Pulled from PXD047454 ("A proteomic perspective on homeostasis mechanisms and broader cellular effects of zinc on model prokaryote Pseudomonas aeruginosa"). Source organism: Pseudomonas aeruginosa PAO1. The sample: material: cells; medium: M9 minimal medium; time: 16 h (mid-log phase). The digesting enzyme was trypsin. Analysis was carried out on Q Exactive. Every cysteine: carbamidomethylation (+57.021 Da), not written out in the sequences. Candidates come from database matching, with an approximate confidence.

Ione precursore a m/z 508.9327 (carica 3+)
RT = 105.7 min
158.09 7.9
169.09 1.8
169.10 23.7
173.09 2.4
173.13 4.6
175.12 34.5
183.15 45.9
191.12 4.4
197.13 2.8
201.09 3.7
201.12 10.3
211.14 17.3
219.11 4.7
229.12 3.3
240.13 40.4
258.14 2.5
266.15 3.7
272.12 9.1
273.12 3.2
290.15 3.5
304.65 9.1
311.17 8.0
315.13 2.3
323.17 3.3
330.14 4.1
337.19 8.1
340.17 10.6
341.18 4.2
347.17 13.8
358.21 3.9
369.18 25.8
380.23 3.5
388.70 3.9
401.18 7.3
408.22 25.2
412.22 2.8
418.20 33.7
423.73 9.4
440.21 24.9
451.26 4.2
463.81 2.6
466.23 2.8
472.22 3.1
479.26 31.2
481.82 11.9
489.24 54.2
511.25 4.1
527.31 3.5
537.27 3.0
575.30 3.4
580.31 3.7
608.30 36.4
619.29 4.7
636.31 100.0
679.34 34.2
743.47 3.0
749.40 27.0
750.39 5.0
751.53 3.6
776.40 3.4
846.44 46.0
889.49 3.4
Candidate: PAAPAAEAPIFAAGDR - probable, 90%
Modifications: none; Chemical formula: C68H105N19O21; Cleavages seen: 14 of 15; Order not fixed by the main ion series: P1-A2
Matched peaks: 158.09 -> y1-NH3+, 169.10 -> b2+, 173.09 -> int(AE-CO), 175.12 -> y1+, 183.15 -> int(PI-CO), 191.12 -> int(FA-CO), 201.09 -> int(AE), 211.14 -> int(PI), 219.11 -> int(FA), 240.13 -> b3+, 272.12 -> int(AAE), 273.12 -> y2-NH3+, 290.15 -> y2+, 311.17 -> int(AAPA), 315.13 -> int(AAGD), 330.14 -> y3-NH3+, 337.19 -> b4+, 347.17 -> y3+, 358.21 -> int(PIF), 369.18 -> int(PAAE), 380.23 -> a5+, 401.18 -> y4-NH3+, 408.22 -> b5+, 418.20 -> y4+, 423.73 -> y8++, 440.21 -> int(PAAEA), 451.26 -> a6+, 479.26 -> b6+, 489.24 -> y5+, 537.27 -> int(PAAEAP), 580.31 -> a7+, 608.30 -> b7+, 619.29 -> y6-NH3+, 636.31 -> y6+, 679.34 -> b8+, 749.40 -> y7+, 776.40 -> b9+, 846.44 -> y8+